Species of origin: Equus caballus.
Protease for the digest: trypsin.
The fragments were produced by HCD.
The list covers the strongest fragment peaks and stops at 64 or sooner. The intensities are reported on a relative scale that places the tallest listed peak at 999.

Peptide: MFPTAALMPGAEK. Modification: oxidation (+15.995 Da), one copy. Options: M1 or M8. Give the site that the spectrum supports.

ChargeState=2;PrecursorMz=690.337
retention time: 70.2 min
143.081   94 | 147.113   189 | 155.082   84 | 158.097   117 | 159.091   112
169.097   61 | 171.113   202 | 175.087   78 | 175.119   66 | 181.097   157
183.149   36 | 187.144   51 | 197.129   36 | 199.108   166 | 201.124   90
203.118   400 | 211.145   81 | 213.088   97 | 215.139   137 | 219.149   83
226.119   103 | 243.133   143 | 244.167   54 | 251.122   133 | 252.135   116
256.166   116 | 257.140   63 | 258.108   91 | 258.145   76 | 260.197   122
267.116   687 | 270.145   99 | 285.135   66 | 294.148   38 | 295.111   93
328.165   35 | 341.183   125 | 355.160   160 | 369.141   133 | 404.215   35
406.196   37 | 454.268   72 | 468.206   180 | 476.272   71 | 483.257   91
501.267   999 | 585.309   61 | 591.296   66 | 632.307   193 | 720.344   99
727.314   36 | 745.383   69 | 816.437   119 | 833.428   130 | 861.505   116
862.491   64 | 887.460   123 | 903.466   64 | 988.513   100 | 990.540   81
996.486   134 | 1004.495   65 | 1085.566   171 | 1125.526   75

The site turns out to be M1: M(+15.99)FPTAALMPGAEK. y6 at 632.307, y9 at 887.460 and y11 at 1085.566 can be matched with the modification on M1, but not with it on M8.

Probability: 99%
Marked peaks:
  147.113 y1
  226.119 internal-PGA
  252.135 internal-PTA-H2O
  256.166 internal-AAL
  258.108 internal-GAE
  258.145 y2-H2O
  267.116 a2
  270.145 internal-PTA
  295.111 b2
  328.165 b3-CH4SO
  341.183 internal-PTAA
  355.160 internal-PGAE
  404.215 y4
  454.268 internal-PTAAL
  483.257 y5-H2O
  501.267 y5
  585.309 internal-PTAALM
  632.307 y6
  887.460 y9
  988.513 y10
  1085.566 y11